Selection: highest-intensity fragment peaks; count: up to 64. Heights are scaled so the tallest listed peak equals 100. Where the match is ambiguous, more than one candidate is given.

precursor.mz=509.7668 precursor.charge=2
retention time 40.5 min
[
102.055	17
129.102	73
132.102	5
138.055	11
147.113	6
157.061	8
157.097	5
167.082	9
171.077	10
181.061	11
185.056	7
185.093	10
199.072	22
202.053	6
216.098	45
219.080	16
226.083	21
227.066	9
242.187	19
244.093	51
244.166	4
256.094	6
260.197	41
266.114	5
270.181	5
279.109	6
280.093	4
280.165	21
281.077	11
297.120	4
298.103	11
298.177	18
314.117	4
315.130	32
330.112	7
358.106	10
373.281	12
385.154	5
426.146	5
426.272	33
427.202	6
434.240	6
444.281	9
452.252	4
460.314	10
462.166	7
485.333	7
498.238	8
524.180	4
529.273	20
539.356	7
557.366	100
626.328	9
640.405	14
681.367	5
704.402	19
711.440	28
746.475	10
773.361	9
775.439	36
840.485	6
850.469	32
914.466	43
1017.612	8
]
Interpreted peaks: 132.10 = y1 +I; 260.20 = y2 +K; 373.28 = y3 +L; 460.31 = y4 +S; 557.37 = y5 +P; 704.40 = y6 +M(ox); 775.44 = y7 +A; 244.09 = b2 +NE; 315.13 = b3 +A; 462.17 = b4 +M(ox); 242.19 = y2-18; 539.36 = y5-18; 270.18 = y5-18^2; 640.41 = y6-64; 711.44 = y7-64; 840.49 = y8-64; 226.08 = b2-18; 227.07 = b2-17; 297.12 = b3-18; 298.10 = b3-17; 216.10 = a2; 157.10 = internal PS-28; 167.08 = internal PS-18; 185.09 = internal PS; 219.08 = internal AM(ox); 280.17 = internal PSL-18; 298.18 = internal PSL; 426.27 = internal PSLK; 102.06 = imm(E)
Putative IDs:
1) NEAM(ox)PSLKI 99%
Mods: oxidation on M4 | Calculated monoisotopic mass: 1017.5165 Da | Precursor mass error: +2.5 ppm | Intensity explained: 60% | Cleavages seen: 7 of 8 | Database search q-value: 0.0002 | Taxon: Homo sapiens | Precursor neutral mass: 1017.519 Da | Stretches of unproven order: N1-E2

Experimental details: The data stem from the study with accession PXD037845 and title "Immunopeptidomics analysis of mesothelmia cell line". Origin (species): Homo sapiens. Proteolytic digestion was not part of the sample preparation. The mass spectrometer was Orbitrap Fusion.